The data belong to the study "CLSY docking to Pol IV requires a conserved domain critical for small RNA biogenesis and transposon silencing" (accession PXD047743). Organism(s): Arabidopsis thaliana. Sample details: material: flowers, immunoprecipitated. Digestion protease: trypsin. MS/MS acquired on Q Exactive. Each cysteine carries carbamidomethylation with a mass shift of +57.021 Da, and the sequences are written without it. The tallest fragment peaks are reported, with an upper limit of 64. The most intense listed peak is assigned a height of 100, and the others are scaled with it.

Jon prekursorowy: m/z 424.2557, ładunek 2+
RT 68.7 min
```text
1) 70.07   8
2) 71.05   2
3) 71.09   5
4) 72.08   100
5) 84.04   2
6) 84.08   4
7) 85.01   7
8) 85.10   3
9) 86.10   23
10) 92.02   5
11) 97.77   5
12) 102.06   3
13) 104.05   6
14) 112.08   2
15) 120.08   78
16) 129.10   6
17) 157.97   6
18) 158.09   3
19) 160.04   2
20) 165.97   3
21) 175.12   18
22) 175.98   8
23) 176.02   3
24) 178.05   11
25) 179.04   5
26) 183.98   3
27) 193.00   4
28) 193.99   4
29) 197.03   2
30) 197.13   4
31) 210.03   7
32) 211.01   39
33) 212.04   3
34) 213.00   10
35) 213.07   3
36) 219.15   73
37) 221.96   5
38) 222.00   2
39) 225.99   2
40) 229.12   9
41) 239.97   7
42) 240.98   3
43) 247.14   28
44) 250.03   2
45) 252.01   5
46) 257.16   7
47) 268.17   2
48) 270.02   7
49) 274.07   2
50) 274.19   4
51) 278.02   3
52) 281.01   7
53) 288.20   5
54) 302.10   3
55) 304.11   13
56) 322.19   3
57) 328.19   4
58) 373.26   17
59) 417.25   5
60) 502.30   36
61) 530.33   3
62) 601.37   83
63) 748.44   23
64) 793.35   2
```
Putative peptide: VFVEVVR, 99%
Modified residues: none
Bonds covered: 6 of 6
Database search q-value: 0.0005
Neutral mass: 846.497 Da
Order taken from the database: none
Peak annotations:
72.08 Imm-V
84.04 Imm-E-H2O
102.06 Imm-E
120.08 Imm-F
158.09 y1-NH3
175.12 y1
219.15 a2
229.12 int. VE
247.14 b2
257.16 y2-NH3
274.19 y2
328.19 int. VEV
373.26 y3
502.30 y4
601.37 y5
748.44 y6